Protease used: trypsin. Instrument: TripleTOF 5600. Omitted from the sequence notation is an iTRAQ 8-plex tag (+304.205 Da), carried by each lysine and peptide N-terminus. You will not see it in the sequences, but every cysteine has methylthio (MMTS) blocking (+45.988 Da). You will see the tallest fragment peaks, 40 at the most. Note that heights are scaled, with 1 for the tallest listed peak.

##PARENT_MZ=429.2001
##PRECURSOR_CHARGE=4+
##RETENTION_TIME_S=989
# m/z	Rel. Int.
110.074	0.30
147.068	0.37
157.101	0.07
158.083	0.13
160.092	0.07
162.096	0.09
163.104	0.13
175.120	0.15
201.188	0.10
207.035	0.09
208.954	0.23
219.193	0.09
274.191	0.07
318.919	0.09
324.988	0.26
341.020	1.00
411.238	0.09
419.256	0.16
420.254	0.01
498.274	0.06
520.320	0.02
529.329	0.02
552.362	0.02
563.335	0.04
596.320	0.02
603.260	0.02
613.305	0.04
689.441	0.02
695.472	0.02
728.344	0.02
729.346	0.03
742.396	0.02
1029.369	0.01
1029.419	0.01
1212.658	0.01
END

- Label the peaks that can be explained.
  175.120,y1+ +R
274.191,y2+ +V
411.238,y3+ +H
498.274,y4+ +S
613.305,y5+ +D
728.344,y6+ +D
1029.419,y9+ +GDE
419.256,b1+ +N
110.074,imm H

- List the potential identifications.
  NHEGDEDDSHVR (0.99)

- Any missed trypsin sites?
  Count: 0.

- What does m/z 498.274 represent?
  The annotation at m/z 498.274 is y4+, which stands for the last 4 residues (SHVR), charge 1+.

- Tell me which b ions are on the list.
  b1.